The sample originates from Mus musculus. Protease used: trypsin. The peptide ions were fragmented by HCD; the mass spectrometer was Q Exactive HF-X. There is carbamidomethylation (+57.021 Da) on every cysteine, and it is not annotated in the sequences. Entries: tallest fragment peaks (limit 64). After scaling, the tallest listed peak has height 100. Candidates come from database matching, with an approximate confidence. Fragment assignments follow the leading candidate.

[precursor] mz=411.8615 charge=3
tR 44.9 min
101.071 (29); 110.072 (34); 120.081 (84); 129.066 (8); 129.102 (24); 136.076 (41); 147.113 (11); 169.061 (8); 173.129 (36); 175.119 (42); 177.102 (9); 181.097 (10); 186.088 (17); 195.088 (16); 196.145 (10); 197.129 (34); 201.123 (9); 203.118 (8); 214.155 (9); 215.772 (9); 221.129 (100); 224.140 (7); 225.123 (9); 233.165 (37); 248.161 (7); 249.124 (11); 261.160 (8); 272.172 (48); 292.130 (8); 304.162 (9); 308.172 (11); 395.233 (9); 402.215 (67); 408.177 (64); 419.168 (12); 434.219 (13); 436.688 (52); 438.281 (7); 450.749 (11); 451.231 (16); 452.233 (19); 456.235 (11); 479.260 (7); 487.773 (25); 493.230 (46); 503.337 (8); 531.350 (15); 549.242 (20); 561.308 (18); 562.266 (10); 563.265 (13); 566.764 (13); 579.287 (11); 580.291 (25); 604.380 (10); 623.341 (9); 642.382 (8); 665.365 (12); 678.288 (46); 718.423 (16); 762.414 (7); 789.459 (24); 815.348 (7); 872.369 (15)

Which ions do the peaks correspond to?
y1 175.119 | y3 434.219 | y4 549.242 | y5 678.288 | y6 815.348 | y6++ 408.177 | y7 872.369 | y7++ 436.688 | y8++ 493.230 | y9++ 566.764 | b2 249.124 | a2 221.129 | int(GH) 195.088 | int(FL-CO) 233.165 | int(FL) 261.160 | int(LGH) 308.172 | H immonium 110.072 | F immonium 120.081

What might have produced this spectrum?
TFLGHEDCVR (almost certain)

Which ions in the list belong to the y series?
y1, y3, y4, y5, y6, y7, y8 and y9.

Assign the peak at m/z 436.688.
Ion: y7++. m/z: 436.688. Corresponds to the last 7 residues (GHEDCVR), charge 2+.

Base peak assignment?
What appears at m/z 221.129 is a2, namely the first 2 residues (TF), charge 1+, minus CO.

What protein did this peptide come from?
Phospholipase A-2-activating protein (Plaa, P27612), residues 186 to 195.